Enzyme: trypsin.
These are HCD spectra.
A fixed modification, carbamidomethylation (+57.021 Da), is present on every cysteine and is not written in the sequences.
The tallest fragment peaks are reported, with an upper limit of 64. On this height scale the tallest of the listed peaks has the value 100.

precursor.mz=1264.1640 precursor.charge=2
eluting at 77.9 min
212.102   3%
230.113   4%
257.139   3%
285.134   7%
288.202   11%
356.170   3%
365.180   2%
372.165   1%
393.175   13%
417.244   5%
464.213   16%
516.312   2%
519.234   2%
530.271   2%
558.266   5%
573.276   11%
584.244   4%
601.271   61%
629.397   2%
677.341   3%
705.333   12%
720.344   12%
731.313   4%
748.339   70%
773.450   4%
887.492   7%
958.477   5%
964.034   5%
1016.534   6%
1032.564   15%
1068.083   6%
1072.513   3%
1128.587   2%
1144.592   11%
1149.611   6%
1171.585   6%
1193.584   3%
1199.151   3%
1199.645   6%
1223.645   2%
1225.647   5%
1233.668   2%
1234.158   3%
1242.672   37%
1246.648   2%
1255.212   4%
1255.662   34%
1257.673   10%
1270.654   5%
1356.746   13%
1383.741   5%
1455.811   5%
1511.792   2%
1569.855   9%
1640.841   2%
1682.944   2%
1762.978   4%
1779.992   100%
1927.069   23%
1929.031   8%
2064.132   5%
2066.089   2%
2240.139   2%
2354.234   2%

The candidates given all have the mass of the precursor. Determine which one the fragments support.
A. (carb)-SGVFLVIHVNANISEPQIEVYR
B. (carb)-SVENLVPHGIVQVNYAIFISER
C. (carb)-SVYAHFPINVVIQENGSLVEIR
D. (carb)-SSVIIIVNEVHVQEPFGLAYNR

(carb)-SVYAHFPINVVIQENGSLVEIR, candidate C. Count of matched b and y ions: 2 for A, 3 for B, 34 for C and 1 for D.

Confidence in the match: 0.99
Explained peaks:
288.202 y2
417.244 y3
516.312 y4
629.397 y5
773.450 y7
887.492 y8
1016.534 y9
1144.592 y10
1257.673 y11
1356.746 y12
1455.811 y13
1569.855 y14
1682.944 y15
1779.992 y16
1927.069 y17
964.034 y17++
2064.132 y18
1032.564 y18++
1068.083 y19++
1149.611 y20++
1199.151 y21++
230.113 b2
393.175 b3
464.213 b4
601.271 b5
748.339 b6
958.477 b8
1072.513 b9
1171.585 b10
1270.654 b11
1383.741 b12
1511.792 b13
1640.841 b14
2240.139 b20
1762.978 y16-NH3
212.102 b2-H2O
365.180 a3
573.276 a5
720.344 a6
1255.662 precursor-NH3++
257.139 internal-HF-CO
285.134 internal-HF
356.170 internal-AHF
372.165 internal-YAH
519.234 internal-YAHF
1199.645 y21++ isotope